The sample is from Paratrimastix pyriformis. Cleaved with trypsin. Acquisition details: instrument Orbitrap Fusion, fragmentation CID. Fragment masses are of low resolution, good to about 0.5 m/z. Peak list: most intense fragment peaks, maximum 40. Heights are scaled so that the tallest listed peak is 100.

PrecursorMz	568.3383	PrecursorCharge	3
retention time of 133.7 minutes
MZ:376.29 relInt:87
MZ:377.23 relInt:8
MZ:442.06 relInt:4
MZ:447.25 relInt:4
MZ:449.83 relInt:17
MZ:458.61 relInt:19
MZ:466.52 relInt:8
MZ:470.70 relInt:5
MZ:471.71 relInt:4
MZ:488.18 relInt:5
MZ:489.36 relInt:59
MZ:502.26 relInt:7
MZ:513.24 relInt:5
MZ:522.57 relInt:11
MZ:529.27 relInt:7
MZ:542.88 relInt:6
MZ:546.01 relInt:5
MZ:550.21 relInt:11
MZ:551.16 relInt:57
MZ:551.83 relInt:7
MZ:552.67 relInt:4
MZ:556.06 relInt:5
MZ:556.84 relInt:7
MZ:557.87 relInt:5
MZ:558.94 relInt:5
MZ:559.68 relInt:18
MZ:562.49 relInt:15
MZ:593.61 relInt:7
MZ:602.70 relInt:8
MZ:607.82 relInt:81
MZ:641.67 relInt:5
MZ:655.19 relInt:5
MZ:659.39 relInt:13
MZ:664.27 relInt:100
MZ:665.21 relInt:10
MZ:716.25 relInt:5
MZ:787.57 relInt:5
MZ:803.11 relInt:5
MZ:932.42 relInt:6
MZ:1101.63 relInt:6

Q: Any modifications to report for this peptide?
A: Yes, the peptide bears a TMT 6/10/11-plex tag on the N-terminus and a TMT 6/10/11-plex tag on K11.

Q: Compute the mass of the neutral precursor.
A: Result 1701.993 Da; calc: (m/z − 1.00728) × 3.

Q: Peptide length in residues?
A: 11 residues.

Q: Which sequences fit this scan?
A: [TMT6plex]-DELESLQGLLK[TMT6plex] - firm, 99%

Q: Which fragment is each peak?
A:
664.27	b10(2+)
376.29	y1
607.82	b9(2+)
489.36	y2
551.16	b8(2+)
458.61	b6(2+)
449.83	b6-H2O(2+)
562.49	p-H2O(3+)
659.39	y4
550.21	y8-H2O(2+) or y8-NH3(2+)
522.57	b7(2+)
377.23	y1 M+1
1101.63	b8
787.57	y5
716.25	b4

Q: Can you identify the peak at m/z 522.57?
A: m/z 522.57 corresponds to b7(2+), i.e. the first 7 residues (DELESLQ), charge 2+.

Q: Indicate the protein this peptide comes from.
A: Uncharacterized protein (PAPYR_1297, A0ABQ8USK6), residues 638 to 648.